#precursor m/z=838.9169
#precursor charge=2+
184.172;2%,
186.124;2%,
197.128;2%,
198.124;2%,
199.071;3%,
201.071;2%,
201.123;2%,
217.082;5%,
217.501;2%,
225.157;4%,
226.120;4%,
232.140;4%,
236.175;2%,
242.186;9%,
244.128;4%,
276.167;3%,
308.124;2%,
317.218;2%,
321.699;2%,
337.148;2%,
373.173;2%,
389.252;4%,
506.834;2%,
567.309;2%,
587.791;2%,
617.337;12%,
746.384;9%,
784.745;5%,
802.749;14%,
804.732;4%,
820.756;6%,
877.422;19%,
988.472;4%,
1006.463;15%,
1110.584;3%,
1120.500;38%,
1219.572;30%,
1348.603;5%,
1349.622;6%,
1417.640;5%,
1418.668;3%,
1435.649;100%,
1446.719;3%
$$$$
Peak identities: y12 (1435.649) | y9 (1120.500) | y10 (1219.572) | y7 (877.422) | y8 (1006.463) | y5 (617.337) | b2 (242.186) | y6 (746.384) | y11 (1348.603) | y12-H2O (1417.640) | internal SE (217.082) | b2-NH3 (225.157) | y3 (389.252) | y2 (276.167) | internal SE-H2O (199.071)
Call: LKSEVNEMENNLTR
Confidence: 99%
PTMs: none
Elemental formula: C68H117N21O26S
Monoisotopic mass: 1675.8199 Da
Explained intensity: 74%
Cleavages seen: 10 of 13
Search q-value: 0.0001
Source protein: TGF-beta-activated kinase 1 and MAP3K7-binding protein 2 (TAB2, Q9NYJ8)
Observed mass: 1675.819 Da
Order taken from the database: L1-K2, T13-R14

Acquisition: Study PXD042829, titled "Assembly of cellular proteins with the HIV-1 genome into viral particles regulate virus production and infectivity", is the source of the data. Species: Homo sapiens. Digestion: trypsin. Measurements were performed with Q Exactive as the instrument. Note that fragments of known charge are reported as if singly charged.